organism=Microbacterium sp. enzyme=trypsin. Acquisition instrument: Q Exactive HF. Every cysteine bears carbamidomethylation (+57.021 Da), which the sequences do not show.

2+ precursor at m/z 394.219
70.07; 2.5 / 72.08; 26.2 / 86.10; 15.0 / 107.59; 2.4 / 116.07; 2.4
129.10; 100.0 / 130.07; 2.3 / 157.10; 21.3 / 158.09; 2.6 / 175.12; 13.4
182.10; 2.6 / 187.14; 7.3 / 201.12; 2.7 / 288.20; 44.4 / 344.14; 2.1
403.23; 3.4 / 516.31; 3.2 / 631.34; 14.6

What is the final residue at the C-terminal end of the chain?
R, arginine.

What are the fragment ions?
175.12 is y1 +R; 288.20 is y2 +L; 403.23 is y3 +D; 516.31 is y4 +L; 631.34 is y5 +D; 157.10 is b2 +GV; 158.09 is y1-NH3; 129.10 is a2; 344.14 is internal DLD; 72.08 is immonium V; 86.10 is immonium L/I

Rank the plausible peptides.
1. GVDLDLR	95%

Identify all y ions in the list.
y1, y2, y3, y4 and y5.

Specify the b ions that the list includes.
b2.

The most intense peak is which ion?
The ion observed at m/z 129.10 is a2. It represents the first 2 residues (GV), charge 1+, minus CO.